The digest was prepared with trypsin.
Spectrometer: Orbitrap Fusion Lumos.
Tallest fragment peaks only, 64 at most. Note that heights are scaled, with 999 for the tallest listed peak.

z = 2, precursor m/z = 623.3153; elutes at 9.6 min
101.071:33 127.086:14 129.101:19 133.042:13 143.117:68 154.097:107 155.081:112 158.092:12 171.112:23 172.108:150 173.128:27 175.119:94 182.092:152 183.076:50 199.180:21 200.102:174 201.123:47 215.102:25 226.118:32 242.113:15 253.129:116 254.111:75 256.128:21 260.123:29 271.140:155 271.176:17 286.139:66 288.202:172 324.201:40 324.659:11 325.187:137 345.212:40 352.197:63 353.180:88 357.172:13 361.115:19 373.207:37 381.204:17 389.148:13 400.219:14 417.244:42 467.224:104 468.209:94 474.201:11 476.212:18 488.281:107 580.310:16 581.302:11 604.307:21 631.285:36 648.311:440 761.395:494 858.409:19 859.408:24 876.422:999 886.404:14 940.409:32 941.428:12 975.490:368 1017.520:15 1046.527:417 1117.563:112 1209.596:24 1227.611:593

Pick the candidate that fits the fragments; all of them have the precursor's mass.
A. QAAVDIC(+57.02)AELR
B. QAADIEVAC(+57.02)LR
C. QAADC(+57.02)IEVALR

A, namely QAAVDIC(+57.02)AELR. Ion matches (b and y): 14 for A, 7 for B and 7 for C.

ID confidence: high
Ions assigned: 101.07 a1; 133.04 imm C(cam); 143.12 int. AV-CO; 158.09 y1-NH3; 171.11 int. AV; 172.11 a2; 175.12 y1; 182.09 b2-H2O; 183.08 b2-NH3; 200.10 b2; 215.10 int. VD; 253.13 b3-H2O; 254.11 b3-NH3; 271.14 b3; 271.18 y2-NH3; 286.14 int. AVD; 288.20 y2; 324.66 y5^2+; 352.20 b4-H2O; 353.18 b4-NH3; 361.12 int. C(+57.02)AE; 381.20 y6^2+; 389.15 int. DIC(+57.02); 400.22 y3-NH3; 417.24 y3; 467.22 b5-H2O; 468.21 b5-NH3; 474.20 int. IC(+57.02)AE; 488.28 y4; 580.31 b6-H2O; 631.29 y5-NH3; 648.31 y5; 761.40 y6; 858.41 y7-H2O; 876.42 y7; 940.41 b9-H2O; 975.49 y8; 1046.53 y9; 1117.56 y10